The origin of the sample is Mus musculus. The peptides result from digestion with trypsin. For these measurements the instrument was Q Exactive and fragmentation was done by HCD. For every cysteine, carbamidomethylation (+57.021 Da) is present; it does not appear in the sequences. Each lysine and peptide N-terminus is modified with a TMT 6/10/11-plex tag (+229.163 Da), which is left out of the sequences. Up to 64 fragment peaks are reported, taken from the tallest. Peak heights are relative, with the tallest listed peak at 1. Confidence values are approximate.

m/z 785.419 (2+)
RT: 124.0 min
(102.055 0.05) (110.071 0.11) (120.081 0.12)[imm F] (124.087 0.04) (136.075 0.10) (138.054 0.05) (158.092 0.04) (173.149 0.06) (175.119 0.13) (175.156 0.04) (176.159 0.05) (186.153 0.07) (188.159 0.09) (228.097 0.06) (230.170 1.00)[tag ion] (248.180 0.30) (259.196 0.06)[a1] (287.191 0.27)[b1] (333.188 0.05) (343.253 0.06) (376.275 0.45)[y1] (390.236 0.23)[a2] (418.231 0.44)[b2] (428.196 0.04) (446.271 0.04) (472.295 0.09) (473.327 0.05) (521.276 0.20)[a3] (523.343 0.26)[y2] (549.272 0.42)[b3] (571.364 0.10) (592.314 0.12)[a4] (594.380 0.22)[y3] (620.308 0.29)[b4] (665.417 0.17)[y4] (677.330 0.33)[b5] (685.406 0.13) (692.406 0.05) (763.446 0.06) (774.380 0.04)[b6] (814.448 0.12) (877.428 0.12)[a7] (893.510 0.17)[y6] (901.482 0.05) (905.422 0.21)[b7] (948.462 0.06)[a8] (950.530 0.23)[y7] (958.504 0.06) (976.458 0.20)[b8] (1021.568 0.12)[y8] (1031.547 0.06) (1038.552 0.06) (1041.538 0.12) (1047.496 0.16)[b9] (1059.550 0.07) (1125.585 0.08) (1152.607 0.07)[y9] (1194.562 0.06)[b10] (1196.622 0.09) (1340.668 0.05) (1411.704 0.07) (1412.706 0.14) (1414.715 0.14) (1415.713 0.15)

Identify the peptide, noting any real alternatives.
GMMAGPMAAFK (prob. 0.99)

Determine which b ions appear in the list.
b1, b2, b3, b4, b5, b6, b7, b8, b9 and b10.